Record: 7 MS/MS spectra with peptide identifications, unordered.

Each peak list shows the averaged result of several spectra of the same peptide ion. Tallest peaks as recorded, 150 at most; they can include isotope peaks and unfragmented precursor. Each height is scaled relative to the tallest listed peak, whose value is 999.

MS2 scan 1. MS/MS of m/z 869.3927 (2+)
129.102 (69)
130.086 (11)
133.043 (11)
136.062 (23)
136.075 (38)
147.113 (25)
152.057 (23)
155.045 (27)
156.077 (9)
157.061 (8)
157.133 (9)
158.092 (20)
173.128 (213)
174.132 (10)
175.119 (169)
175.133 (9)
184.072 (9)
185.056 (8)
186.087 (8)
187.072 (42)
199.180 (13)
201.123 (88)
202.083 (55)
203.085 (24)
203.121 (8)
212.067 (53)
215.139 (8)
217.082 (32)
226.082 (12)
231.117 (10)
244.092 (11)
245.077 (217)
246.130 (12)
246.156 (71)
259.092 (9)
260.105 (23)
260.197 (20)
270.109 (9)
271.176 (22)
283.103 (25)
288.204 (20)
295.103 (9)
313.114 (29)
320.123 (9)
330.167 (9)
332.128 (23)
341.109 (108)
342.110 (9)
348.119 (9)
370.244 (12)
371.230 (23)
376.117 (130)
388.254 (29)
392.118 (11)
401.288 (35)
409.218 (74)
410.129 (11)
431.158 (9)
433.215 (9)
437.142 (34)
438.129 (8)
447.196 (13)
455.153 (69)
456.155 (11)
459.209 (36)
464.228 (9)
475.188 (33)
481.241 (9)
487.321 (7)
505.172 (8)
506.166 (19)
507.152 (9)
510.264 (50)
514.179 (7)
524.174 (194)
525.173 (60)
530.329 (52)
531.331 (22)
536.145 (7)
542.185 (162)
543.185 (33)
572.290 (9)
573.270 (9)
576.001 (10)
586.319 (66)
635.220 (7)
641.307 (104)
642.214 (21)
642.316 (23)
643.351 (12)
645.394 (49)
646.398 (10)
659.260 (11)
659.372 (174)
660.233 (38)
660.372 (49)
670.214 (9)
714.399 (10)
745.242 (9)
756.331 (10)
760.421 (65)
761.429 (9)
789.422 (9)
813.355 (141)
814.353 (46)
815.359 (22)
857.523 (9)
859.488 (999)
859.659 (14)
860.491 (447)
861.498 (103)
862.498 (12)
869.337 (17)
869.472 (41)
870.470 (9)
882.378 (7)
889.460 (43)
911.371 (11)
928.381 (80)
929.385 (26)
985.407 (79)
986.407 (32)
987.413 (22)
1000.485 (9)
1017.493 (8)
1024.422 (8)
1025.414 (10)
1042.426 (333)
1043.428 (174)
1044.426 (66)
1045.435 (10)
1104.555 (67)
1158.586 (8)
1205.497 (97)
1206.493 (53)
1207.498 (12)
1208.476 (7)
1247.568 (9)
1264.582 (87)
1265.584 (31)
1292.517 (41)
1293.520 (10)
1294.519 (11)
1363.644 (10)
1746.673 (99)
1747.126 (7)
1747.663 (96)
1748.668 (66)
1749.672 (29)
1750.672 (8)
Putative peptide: DEMVC[Carbamidomethyl]SQENGTVQIK
Match probability: 90%
Labelled peaks:
m/z 129.102: y1-H2O
m/z 130.086: y1-NH3
m/z 133.043: imm(C(cam))
m/z 147.113: y1
m/z 217.082: a2
m/z 245.077: b2
m/z 260.197: y2
m/z 348.119: a3
m/z 370.244: y3-H2O
m/z 371.230: y3-NH3
m/z 376.117: b3
m/z 388.254: y3
m/z 447.196: a4
m/z 475.188: b4
m/z 487.321: y4
m/z 635.220: b5
m/z 645.394: y6
m/z 646.398: y6 isotope

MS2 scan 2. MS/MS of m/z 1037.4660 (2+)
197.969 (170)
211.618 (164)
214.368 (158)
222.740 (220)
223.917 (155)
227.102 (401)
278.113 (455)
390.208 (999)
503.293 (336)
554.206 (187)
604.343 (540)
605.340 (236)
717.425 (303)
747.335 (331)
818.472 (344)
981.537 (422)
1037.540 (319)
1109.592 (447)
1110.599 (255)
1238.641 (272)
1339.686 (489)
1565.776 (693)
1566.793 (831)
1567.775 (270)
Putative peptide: DDYN[Deamidated]PETEQYTLTISQR
Match probability: 99%
Labelled peaks:
m/z 227.102: internal PE
m/z 390.208: y3
m/z 503.293: y4
m/z 604.343: y5
m/z 605.340: y5 isotope
m/z 717.425: y6
m/z 818.472: y7
m/z 981.537: y8
m/z 1109.592: y9
m/z 1110.599: y9 isotope
m/z 1238.641: y10
m/z 1339.686: y11
m/z 1565.776: y13
m/z 1566.793: y13 isotope
m/z 1567.775: y13 2nd isotope

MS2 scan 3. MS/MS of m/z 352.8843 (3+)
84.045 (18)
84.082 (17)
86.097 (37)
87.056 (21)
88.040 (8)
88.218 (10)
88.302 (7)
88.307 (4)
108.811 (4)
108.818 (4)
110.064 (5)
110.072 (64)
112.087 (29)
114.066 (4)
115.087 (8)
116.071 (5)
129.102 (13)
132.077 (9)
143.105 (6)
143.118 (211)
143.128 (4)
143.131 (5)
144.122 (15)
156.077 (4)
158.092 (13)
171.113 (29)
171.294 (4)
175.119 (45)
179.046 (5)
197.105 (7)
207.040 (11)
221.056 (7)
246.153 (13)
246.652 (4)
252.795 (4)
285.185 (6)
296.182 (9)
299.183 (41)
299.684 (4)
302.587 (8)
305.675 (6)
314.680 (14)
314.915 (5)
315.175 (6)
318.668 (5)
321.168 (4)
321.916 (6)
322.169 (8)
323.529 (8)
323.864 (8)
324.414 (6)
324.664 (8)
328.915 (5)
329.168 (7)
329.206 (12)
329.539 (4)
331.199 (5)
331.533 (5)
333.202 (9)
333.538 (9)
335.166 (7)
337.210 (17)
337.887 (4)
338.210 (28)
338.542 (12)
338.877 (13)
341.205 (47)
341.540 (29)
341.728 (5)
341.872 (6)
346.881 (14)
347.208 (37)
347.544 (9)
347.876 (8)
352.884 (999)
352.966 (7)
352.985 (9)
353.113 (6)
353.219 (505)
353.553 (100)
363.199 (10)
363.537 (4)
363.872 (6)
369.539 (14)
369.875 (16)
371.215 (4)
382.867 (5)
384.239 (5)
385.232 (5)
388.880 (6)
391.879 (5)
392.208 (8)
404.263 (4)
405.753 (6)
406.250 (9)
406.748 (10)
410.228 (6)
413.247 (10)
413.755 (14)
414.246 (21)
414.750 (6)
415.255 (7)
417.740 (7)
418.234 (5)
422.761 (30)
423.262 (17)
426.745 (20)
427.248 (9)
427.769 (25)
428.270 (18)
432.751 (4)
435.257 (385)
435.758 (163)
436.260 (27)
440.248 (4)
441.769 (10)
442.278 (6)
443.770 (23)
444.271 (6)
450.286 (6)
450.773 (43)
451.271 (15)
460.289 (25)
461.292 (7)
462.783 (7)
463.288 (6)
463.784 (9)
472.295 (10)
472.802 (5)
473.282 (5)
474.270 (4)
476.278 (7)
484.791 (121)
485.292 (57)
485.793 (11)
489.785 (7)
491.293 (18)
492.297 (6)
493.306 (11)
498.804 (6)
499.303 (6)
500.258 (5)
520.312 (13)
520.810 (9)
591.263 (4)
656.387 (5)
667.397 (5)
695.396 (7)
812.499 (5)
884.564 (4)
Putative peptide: AVGRGRLTAR
Match probability: 99%
Labelled peaks:
m/z 86.097: imm(L/I)
m/z 112.087: imm(R-NH3)
m/z 143.118: a2
m/z 144.122: a2 isotope
m/z 158.092: y1-NH3
m/z 171.113: b2
m/z 175.119: y1
m/z 246.153: y2
m/z 296.182: y8³⁺
m/z 299.183: b6²⁺
m/z 299.684: b6²⁺ isotope
m/z 329.206: y9³⁺
m/z 329.539: y9³⁺ isotope
m/z 337.210: y6²⁺
m/z 346.881: prec-H2O³⁺
m/z 347.208: y3
m/z 352.884: prec³⁺
m/z 384.239: b4
m/z 406.250: b8²⁺
m/z 406.748: y7-NH3²⁺
m/z 427.248: internal GRGR
m/z 428.270: internal GRLT
m/z 435.257: y8-NH3²⁺
m/z 435.758: y8-NH3²⁺ isotope
m/z 436.260: y8-NH3²⁺ 2nd isotope
m/z 441.769: b9²⁺
m/z 442.278: y4-H2O
m/z 443.770: y8²⁺
m/z 444.271: y8²⁺ isotope
m/z 460.289: y4
m/z 461.292: y4 isotope
m/z 484.791: y9-NH3²⁺
m/z 485.292: y9-NH3²⁺ isotope
m/z 485.793: y9-NH3²⁺ 2nd isotope
m/z 493.306: y9²⁺
m/z 656.387: y6-NH3

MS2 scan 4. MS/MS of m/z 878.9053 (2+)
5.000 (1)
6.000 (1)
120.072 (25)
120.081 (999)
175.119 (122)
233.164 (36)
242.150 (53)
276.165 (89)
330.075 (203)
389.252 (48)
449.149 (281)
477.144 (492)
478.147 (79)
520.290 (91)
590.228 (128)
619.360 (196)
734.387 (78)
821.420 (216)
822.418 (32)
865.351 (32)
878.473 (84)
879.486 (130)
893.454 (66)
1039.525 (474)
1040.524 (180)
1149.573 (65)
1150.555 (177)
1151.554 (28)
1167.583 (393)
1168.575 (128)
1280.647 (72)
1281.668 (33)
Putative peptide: C[Pyro-carbamidomethyl]DAFIQFASDVMLTR
Match probability: 99%
Labelled peaks:
m/z 120.081: imm(F)
m/z 175.119: y1
m/z 242.150: internal IQ
m/z 276.165: y2
m/z 330.075: b3
m/z 389.252: y3
m/z 449.149: a4
m/z 477.144: b4
m/z 478.147: b4 isotope
m/z 520.290: y4
m/z 590.228: b5
m/z 619.360: y5
m/z 734.387: y6
m/z 821.420: y7
m/z 822.418: y7 isotope
m/z 865.351: b7
m/z 1039.525: y9
m/z 1040.524: y9 isotope
m/z 1149.573: y10-H2O
m/z 1150.555: y10-NH3
m/z 1151.554: y10-NH3 isotope
m/z 1167.583: y10
m/z 1168.575: y10 isotope

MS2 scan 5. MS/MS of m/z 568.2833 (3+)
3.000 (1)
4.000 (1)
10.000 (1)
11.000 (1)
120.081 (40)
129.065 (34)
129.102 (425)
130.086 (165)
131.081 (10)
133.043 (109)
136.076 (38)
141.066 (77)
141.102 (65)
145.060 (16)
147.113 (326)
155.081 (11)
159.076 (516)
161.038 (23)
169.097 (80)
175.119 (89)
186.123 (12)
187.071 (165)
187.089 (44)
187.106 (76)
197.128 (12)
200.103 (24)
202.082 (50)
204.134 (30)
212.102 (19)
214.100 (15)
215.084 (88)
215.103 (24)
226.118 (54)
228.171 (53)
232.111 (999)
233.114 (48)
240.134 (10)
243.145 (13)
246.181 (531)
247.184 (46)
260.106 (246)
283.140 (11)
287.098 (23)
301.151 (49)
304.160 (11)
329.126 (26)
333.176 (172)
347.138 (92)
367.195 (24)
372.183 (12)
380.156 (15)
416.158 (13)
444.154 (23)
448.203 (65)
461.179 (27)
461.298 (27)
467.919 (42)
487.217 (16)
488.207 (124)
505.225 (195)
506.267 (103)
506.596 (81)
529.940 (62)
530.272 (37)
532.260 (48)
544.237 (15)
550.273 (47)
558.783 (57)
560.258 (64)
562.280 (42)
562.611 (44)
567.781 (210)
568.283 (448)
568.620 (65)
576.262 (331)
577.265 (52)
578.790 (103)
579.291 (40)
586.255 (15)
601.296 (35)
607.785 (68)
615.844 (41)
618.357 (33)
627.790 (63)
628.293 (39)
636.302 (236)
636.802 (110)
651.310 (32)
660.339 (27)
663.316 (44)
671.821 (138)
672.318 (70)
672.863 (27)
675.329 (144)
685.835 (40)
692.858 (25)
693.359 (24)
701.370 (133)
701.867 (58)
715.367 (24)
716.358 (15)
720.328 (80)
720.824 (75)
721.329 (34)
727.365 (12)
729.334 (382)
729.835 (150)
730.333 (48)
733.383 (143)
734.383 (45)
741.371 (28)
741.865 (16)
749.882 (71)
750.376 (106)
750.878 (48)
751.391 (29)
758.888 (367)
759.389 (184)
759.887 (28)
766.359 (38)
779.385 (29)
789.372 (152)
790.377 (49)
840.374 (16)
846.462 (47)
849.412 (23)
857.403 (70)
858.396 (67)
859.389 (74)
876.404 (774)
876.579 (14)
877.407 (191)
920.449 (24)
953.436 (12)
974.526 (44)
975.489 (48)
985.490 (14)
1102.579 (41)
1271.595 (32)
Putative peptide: DAN[Deamidated]GNKQQIN[Deamidated]RTDVK
Match probability: 99%
Labelled peaks:
m/z 129.102: y1-H2O
m/z 130.086: y1-NH3
m/z 147.113: y1
m/z 159.076: a2
m/z 187.071: b2
m/z 228.171: y2-H2O
m/z 246.181: y2
m/z 247.184: y2 isotope
m/z 287.098: internal N[Deamidated]GN
m/z 367.195: y6²⁺
m/z 467.919: y12³⁺
m/z 488.207: internal N[Deamidated]RTD
m/z 506.267: y13³⁺
m/z 506.596: y13³⁺ isotope
m/z 529.940: y14³⁺
m/z 530.272: y14³⁺ isotope
m/z 562.280: prec-H2O³⁺
m/z 562.611: prec-H2O³⁺ isotope
m/z 568.283: prec³⁺
m/z 568.620: prec³⁺ isotope
m/z 615.844: y10²⁺
m/z 618.357: y5
m/z 671.821: b12²⁺
m/z 672.318: b12²⁺ isotope
m/z 672.863: y11²⁺
m/z 692.858: y12-NH3²⁺
m/z 693.359: y12-NH3²⁺ isotope
m/z 701.370: y12²⁺
m/z 701.867: y12²⁺ isotope
m/z 715.367: y6-H2O
m/z 716.358: y6-NH3
m/z 720.328: b13-H2O²⁺
m/z 720.824: b13-H2O²⁺ isotope
m/z 721.329: b13-H2O²⁺ 2nd isotope
m/z 733.383: y6
m/z 734.383: y6 isotope
m/z 749.882: y13-H2O²⁺
m/z 750.376: y13-NH3²⁺
m/z 750.878: y13-NH3²⁺ isotope
m/z 751.391: y13-NH3²⁺ 2nd isotope
m/z 758.888: y13²⁺
m/z 759.389: y13²⁺ isotope
m/z 759.887: y13²⁺ 2nd isotope
m/z 846.462: y7
m/z 953.436: b9-NH3
m/z 974.526: y8
m/z 1102.579: y9

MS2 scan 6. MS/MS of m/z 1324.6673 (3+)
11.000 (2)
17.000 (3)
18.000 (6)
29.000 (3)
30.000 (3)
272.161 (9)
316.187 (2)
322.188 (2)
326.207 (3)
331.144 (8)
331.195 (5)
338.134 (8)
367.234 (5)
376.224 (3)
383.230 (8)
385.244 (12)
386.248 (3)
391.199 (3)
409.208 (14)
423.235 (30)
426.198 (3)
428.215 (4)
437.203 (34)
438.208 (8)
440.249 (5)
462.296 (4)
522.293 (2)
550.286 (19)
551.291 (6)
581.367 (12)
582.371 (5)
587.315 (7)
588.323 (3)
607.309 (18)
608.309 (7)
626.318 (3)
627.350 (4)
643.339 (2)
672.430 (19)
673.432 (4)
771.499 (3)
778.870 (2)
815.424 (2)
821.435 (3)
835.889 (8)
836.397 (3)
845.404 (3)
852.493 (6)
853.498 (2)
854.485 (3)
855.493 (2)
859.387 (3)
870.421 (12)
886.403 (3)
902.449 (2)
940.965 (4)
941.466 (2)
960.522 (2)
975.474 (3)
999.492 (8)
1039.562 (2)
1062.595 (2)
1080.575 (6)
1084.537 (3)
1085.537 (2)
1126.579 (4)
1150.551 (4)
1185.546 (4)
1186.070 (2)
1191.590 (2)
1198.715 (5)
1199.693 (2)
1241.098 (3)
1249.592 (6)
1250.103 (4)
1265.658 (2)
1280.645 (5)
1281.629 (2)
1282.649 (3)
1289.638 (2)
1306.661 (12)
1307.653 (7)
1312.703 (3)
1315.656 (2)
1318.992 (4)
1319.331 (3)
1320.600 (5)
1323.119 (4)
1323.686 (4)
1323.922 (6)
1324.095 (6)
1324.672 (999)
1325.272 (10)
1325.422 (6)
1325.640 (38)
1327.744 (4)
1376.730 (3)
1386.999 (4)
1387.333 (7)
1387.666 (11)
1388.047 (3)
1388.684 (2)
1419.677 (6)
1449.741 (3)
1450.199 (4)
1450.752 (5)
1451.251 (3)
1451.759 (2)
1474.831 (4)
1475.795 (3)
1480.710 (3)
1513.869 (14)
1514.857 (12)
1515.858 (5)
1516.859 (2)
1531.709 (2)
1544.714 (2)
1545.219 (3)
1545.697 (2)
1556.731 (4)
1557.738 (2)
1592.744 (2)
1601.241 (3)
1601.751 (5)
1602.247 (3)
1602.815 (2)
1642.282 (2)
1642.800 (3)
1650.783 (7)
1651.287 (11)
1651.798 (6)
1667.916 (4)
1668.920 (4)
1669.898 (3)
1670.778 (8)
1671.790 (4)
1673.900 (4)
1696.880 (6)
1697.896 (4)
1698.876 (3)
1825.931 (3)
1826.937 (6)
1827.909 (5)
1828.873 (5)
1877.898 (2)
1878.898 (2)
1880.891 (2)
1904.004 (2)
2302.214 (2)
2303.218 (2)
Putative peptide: ATTEPDGSRYIEVHNPLSTTEAQFEGQEIVPITLTK
Match probability: 90%
Labelled peaks:
m/z 316.187: internal TLT
m/z 428.215: internal GQEI
m/z 462.296: y4
m/z 672.430: y6
m/z 673.432: y6 isotope
m/z 771.499: y7
m/z 778.870: b14²⁺
m/z 835.889: b15²⁺
m/z 836.397: b15²⁺ isotope
m/z 940.965: b17²⁺
m/z 941.466: b17²⁺ isotope
m/z 975.474: b18-H2O²⁺
m/z 1185.546: b22²⁺
m/z 1191.590: b11
m/z 1198.715: y11
m/z 1241.098: b23-NH3²⁺
m/z 1249.592: b23²⁺
m/z 1250.103: b23²⁺ isotope
m/z 1318.992: prec-NH3³⁺
m/z 1319.331: prec-NH3³⁺ isotope
m/z 1320.600: b12
m/z 1324.672: prec³⁺
m/z 1327.744: y12
m/z 1419.677: b13
m/z 1474.831: y13
m/z 1544.714: b28²⁺
m/z 1545.219: b28²⁺ isotope
m/z 1545.697: b28²⁺ 2nd isotope
m/z 1556.731: b14
m/z 1557.738: b14 isotope
m/z 1592.744: b29-NH3²⁺
m/z 1601.241: b29²⁺
m/z 1601.751: b29²⁺ isotope
m/z 1602.247: b29²⁺ 2nd isotope
m/z 1642.282: b30-NH3²⁺
m/z 1642.800: a15
m/z 1650.783: b30²⁺
m/z 1651.287: b30²⁺ isotope
m/z 1651.798: b30²⁺ 2nd isotope
m/z 1670.778: b15
m/z 1671.790: b15 isotope
m/z 1673.900: y15
m/z 1880.891: b17
m/z 1904.004: y17
m/z 2302.214: y21
m/z 2303.218: y21 isotope

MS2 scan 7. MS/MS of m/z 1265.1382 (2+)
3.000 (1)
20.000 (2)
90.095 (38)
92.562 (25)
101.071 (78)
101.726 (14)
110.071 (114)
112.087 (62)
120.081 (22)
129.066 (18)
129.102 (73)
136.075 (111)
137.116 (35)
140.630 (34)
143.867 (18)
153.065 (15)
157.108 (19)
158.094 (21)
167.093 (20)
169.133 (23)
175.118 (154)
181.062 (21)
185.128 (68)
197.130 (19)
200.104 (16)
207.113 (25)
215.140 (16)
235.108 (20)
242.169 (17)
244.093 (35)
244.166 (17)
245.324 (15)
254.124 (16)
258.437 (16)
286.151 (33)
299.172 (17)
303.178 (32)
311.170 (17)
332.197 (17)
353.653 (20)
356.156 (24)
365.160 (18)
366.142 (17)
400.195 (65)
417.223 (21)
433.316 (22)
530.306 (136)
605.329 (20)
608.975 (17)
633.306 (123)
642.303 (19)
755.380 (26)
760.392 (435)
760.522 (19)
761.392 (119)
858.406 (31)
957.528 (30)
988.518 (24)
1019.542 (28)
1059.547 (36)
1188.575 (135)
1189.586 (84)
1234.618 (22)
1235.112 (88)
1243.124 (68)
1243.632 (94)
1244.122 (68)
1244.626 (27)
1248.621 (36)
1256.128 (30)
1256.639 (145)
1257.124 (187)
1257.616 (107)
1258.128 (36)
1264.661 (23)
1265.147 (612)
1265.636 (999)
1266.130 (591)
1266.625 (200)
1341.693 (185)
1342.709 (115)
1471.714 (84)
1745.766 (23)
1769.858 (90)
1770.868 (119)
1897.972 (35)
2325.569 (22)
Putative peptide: AYQNRPVKTPADEALDTELNQR
Match probability: 99%
Labelled peaks:
m/z 101.071: imm(Q)
m/z 112.087: imm(R-NH3)
m/z 136.075: imm(Y)
m/z 157.108: y1-H2O
m/z 158.094: y1-NH3
m/z 169.133: internal PV-CO
m/z 175.118: y1
m/z 185.128: internal AL
m/z 197.130: internal PV
m/z 207.113: a2
m/z 235.108: b2
m/z 286.151: y2-NH3
m/z 303.178: y2
m/z 400.195: y3-NH3
m/z 417.223: y3
m/z 530.306: y4
m/z 605.329: b11-NH3²⁺
m/z 633.306: b5
m/z 642.303: y5-NH3
m/z 760.392: y6
m/z 761.392: y6 isotope
m/z 858.406: y7-NH3
m/z 957.528: b8
m/z 988.518: y8
m/z 1059.547: y9
m/z 1188.575: y10
m/z 1189.586: y10 isotope
m/z 1256.128: prec-H2O²⁺
m/z 1256.639: prec-NH3²⁺
m/z 1257.124: prec-NH3²⁺ isotope
m/z 1257.616: prec-NH3²⁺ 2nd isotope
m/z 1258.128: prec-NH3²⁺ 3rd isotope
m/z 1265.147: prec²⁺
m/z 1265.636: prec²⁺ isotope
m/z 1266.130: prec²⁺ 2nd isotope
m/z 1266.625: prec²⁺ 3rd isotope
m/z 1341.693: b12
m/z 1342.709: b12 isotope
m/z 1471.714: y13
m/z 1769.858: b16
m/z 1770.868: b16 isotope

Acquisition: The biological material was derived from Escherichia coli. How were the ions fragmented? By HCD.